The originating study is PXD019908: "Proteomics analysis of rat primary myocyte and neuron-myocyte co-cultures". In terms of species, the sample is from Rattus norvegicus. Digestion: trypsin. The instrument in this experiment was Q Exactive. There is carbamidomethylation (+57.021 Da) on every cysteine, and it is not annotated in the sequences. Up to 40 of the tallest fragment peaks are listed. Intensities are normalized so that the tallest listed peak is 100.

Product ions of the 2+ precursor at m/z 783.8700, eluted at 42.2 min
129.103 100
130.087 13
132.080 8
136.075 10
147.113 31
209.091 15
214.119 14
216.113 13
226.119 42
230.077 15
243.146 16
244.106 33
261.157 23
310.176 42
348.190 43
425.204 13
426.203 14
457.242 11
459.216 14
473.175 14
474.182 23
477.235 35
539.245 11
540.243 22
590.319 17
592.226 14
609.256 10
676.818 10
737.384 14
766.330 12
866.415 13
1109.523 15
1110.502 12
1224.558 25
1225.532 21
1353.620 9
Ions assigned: {"147.113": "y1 +K", "261.157": "y2 +N", "348.190": "y3 +S", "477.235": "y4 +E", "590.319": "y5 +I", "737.384": "y6 +F", "866.415": "y7 +E", "1110.502": "y9 +N(+0.98)E", "1225.532": "y10 +D", "1353.620": "y11 +K", "214.119": "b2 +VN", "457.242": "b4 +KD", "129.103": "y1-H2O", "130.087": "y1-NH3", "243.146": "y2-H2O", "459.216": "y4-H2O", "425.204": "y7-NH3++"}
Peptide call: VNKDN(+0.98)EEFIESNK (possible, 60%); VNKDNEEFIESNK picked at isotope +1 (unlikely, 35%)
From protein: Ceruloplasmin (Cp, A0A8I6A708)
Protein positions: 939-951
Protein's organism: Rattus norvegicus
Precursor neutral mass: 1565.725 Da